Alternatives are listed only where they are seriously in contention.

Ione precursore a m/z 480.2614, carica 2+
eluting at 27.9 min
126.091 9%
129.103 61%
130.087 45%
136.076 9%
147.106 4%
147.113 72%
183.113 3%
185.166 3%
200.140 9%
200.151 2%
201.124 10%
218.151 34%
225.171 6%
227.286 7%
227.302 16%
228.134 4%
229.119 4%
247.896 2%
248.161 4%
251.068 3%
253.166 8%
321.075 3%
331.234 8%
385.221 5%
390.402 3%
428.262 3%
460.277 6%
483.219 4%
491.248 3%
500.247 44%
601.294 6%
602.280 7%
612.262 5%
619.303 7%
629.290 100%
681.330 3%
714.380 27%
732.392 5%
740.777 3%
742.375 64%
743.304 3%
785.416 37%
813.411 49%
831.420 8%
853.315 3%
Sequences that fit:
#1 RVEDELAK - 75%
Assignments: 129.10 (y1-H2O+); 130.09 (y1-NH3+); 147.11 (y1+); 200.14 (y2-H2O+); 201.12 (y2-NH3+); 218.15 (y2+); 229.12 (internal VE); 331.23 (y3+); 385.22 (b3+); 460.28 (y4+); 483.22 (b4-NH3+); 500.25 (b4+); 601.29 (a5+); 612.26 (b5-NH3+); 629.29 (b5+); 714.38 (a6+); 742.38 (b6+); 785.42 (a7+); 813.41 (b7+)

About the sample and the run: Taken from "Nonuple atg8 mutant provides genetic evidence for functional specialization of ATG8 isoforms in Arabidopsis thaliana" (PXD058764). The sample comes from Arabidopsis thaliana. Recorded for this sample: strain: Col-0; material: seedlings, 7-day-old; extract: streptavidin pull-down of biotinylated proteins, on-bead trypsin digest. The proteins had been digested by trypsin. Tandem mass spectra were obtained on Orbitrap Exploris 480 by means of HCD fragmentation.